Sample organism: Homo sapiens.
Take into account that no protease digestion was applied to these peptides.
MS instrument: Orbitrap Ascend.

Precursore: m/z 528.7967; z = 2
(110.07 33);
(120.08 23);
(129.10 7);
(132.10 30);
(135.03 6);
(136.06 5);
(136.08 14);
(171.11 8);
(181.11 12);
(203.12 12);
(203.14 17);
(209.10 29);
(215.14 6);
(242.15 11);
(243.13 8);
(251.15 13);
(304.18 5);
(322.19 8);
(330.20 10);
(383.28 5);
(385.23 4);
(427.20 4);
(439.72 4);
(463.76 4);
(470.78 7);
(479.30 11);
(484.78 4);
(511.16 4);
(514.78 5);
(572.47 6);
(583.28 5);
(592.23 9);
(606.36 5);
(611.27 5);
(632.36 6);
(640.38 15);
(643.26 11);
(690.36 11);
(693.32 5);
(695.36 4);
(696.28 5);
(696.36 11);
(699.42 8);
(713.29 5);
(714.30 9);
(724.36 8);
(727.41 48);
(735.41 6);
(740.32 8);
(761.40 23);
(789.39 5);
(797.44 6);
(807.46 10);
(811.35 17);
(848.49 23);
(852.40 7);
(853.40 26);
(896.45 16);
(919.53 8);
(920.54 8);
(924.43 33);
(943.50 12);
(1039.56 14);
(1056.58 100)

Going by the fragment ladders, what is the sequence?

The uncharged mass of the precursor at m/z 528.7967 (2+) is 1055.579 Da.

With water plus a proton (19.018) as the starting point, the y ladder from the C-terminus reads:
y1 132.10: +113.08 = L/I
y? 606.36: +474.26 = residues left unassigned
y? 735.41: +129.05 = E
y? 848.49: +113.08 = L/I
y? 919.53: +71.04 = A
Mass difference, last y ion to MH+: 137.06 = H

Starting from a proton (1.007), the b series reads from the N-terminus:
b2 209.10: +208.09 = a gap consistent with A + H
b3 322.19: +113.09 = L/I
b? 797.44: +475.25 = residues left unassigned
End of the b ladder to MH+ - H2O: 241.14 = a gap consistent with L/I + Q

Across the two ladders, b 797.44 to the complement of y 606.36: 346.21 = residues left unassigned
Across the two ladders, b 797.44 to the complement of y 132.10: 128.05 = Q

Sequence with mass gaps: HALE[346.21]QL. Leu and Ile weigh the same, so both are written L.

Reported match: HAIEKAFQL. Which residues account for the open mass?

KAF weighs 346.200, for the gap of 346.21.
The peptide's calculated mass is 1055.576 Da.

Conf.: 0.99
Assignments: y1 (132.10), y5 (606.36), y6 (735.41), y7 (848.49), y8 (919.53), b2 (209.10), b3 (322.19), b7 (797.44), y2-H2O (242.15), y2-NH3 (243.13), b3-H2O (304.18), b6-H2O (632.36), a2 (181.11), H immonium (110.07), F immonium (120.08)
Further peaks fit a co-eluting peptide: RLIQESPTL/2 at m/z 528.81, with y3 (330.20), b3 (383.28), b5 (640.38), b6 (727.41)